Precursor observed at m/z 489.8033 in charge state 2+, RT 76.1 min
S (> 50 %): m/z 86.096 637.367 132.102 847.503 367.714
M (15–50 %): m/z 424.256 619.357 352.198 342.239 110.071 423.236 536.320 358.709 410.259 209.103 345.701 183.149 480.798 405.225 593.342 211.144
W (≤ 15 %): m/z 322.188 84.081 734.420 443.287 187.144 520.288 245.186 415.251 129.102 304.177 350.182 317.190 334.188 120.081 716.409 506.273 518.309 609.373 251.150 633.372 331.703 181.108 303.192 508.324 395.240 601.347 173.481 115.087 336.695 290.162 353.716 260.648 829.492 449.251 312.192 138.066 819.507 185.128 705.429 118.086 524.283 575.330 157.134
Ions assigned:
132.102: y1
245.186: y2
342.239: y3
443.287: y4
352.198: b3
423.236: b4
536.320: b5
637.367: b6
734.420: b7
367.714: b7 2+
847.503: b8
424.256: b8 2+
334.188: b3-H2O
405.225: b4-H2O
518.309: b5-H2O
619.357: b6-H2O
716.409: b7-H2O
358.709: b7-H2O 2+
829.492: b8-H2O
415.251: b8-H2O 2+
187.144: a2
395.240: a4
508.324: a5
609.373: a6
819.507: a8
480.798: precursor-H2O 2+
157.134: internal AL-CO
181.108: internal HA-CO
183.149: internal PL-CO
185.128: internal AL
209.103: internal HA
211.144: internal PL
251.150: internal LH
312.192: internal LTP
322.188: internal LHA
86.096: imm(L/I)
110.071: imm(H)
Hits:
  TLHALTPLL (99%)
Elemental formula: C46H79N11O12
Calculated mass: 977.5910 Da
Precursor error: +1.1 ppm
Cleavages seen: 6 of 8
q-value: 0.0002
Organism: Homo sapiens

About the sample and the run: The biological material was derived from Homo sapiens. Recorded for this sample: run type: fraction series; strain: SK-N-MC expressing HLA-A*02:01; material: cells; health: Ewing sarcoma; treatment: interferon gamma; dose: 100 IU/mL; time: 24 h; extract: HLA class I peptides (bb7.2 immunoprecipitation); fraction: 9. Protease: none. Setup: Orbitrap Fusion, HCD.